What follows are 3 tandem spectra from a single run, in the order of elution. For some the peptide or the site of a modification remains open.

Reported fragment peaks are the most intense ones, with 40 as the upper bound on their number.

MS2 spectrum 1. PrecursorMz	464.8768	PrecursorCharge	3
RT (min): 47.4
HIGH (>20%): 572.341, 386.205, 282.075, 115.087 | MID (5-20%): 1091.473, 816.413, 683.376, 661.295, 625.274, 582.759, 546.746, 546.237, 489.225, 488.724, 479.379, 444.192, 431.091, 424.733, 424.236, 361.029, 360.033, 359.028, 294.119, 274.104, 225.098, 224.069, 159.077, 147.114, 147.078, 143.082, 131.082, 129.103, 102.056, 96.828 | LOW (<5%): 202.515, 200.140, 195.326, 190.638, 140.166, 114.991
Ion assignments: 115.09 (a2); 572.34 (y5); 129.10 (y1-H2O); 143.08 (b2); 546.24 (y9 2+); 625.27 (y11 2+); 816.41 (y7); 1091.47 (y9); 102.06 (immonium E); 274.10 (int. SAD); 489.23 (y8 2+ isotope); 683.38 (y6-H2O); 488.72 (y8 2+); 147.11 (y1)
Putative IDs:
1. AASADC[Carbamidomethyl]DEPEAKK selected as M+1 (near certain)
Chemical formula: C55H90N16O24S
Calculated mass: 1390.6035 Da
Bond coverage: 6 of 12
Protein: Acidic leucine-rich nuclear phosphoprotein 32-related protein 2 (T19H12.2, O01615)
Organism: Caenorhabditis elegans
Precursor neutral mass: 1391.609 Da (M+1 peak)
Order not fixed by the main ion series: S3-A4, D7-E8, P9-K12

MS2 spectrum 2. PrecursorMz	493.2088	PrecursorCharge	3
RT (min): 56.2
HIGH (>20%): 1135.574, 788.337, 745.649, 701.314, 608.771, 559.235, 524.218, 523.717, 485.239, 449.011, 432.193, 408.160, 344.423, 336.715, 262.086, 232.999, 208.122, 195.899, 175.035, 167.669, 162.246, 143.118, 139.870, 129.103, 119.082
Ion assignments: none
Putative IDs: no confident match
Precursor neutral mass: 1476.605 Da

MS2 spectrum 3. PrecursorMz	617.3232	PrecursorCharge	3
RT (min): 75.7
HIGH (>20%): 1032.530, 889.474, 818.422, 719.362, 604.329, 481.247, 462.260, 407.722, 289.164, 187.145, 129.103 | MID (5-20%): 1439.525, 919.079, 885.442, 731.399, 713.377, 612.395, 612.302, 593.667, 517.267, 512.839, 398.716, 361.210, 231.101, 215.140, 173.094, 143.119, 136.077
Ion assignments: 719.36 (y7); 818.42 (y8); 604.33 (y6); 129.10 (y1-H2O); 1032.53 (b10); 481.25 (b9 2+); 889.47 (y9); 407.72 (b8-H2O 2+); 462.26 (y4); 187.15 (a2); 361.21 (y3); 731.40 (b7); 215.14 (b2); 231.10 (int. ET); 173.09 (int. AT); 713.38 (b7-H2O)
Putative IDs:
1. TLKGETTTEAVDAATAE[Methyl]K (toss-up)
Precursor neutral mass: 1848.948 Da

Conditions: The sample derives from Caenorhabditis elegans. The protease used was trypsin. Mass spectrometer Q Exactive, fragmentation HCD.